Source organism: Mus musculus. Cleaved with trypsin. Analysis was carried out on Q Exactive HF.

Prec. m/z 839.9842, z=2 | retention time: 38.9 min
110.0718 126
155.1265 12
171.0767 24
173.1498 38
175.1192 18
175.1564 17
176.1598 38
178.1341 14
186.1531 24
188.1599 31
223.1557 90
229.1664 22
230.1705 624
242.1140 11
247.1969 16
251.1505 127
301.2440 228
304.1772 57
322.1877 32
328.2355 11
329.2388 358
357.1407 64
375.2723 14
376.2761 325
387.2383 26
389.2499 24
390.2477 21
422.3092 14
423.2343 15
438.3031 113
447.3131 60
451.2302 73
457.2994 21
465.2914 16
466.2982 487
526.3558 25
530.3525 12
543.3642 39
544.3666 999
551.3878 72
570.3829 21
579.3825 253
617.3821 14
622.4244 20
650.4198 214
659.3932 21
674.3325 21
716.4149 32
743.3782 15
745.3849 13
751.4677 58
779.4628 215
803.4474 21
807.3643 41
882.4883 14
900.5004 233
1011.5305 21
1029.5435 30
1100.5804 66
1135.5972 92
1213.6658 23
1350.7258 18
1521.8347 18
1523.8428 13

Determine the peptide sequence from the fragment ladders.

For the precursor at m/z 839.9842 in charge state 2+, the neutral mass is 1677.954 Da.

y ions in order from the C-terminus, measured from water plus a proton (19.018):
y1 376.2761: +357.2583 = K(+229.16)
y2 447.3131: +71.0370 = A
y3 544.3666: +97.0535 = P
y4 659.3932: +115.0266 = D
y5 716.4149: +57.0217 = G
y6 803.4474: +87.0325 = S
y7 900.5004: +97.0530 = P
y8 1029.5435: +129.0431 = E
y9 1100.5804: +71.0369 = A
y10 1213.6658: +113.0854 = L/I
y11 1350.7258: +137.0600 = H
From the last y ion to the whole peptide (MH+): 328.24 = V with the terminal +229.16

We read the b series from the N-terminus, starting from a proton (1.007):
b1 329.2388: +328.2315 = V with the terminal +229.16
b2 466.2982: +137.0594 = H
b3 579.3825: +113.0843 = L/I
b4 650.4198: +71.0373 = A
b5 779.4628: +129.0430 = E
b ion 1135.5972: +356.1344 = residues not identified by this step
From the last b ion to the whole peptide (MH+ - H2O): 525.35 = residues not identified by this step

The match is the peptide [TMT6plex]-VHLAEPSGDPAK[TMT6plex]. Its calculated mass is 1677.946 Da. Caveat: nothing in these steps tells L from I.

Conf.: confident
Fragment ions:
H immonium 110.0718
internal HL-CO 223.1557
cleaved tag 230.1705
internal PSG 242.1140
internal HL 251.1505
a1 301.2440
internal HLA 322.1877
b1 329.2388
internal PSGD 357.1407
y1 376.2761
a2 438.3031
y2 447.3131
internal HLAE 451.2302
b2 466.2982
y3-H2O 526.3558
y3 544.3666
a3 551.3878
b3 579.3825
a4 622.4244
b4 650.4198
y4 659.3932
y5 716.4149
a5 751.4677
b5 779.4628
y6 803.4474
y7-H2O 882.4883
y7 900.5004
y8-H2O 1011.5305
y8 1029.5435
y9 1100.5804
b9 1135.5972
y10 1213.6658
y11 1350.7258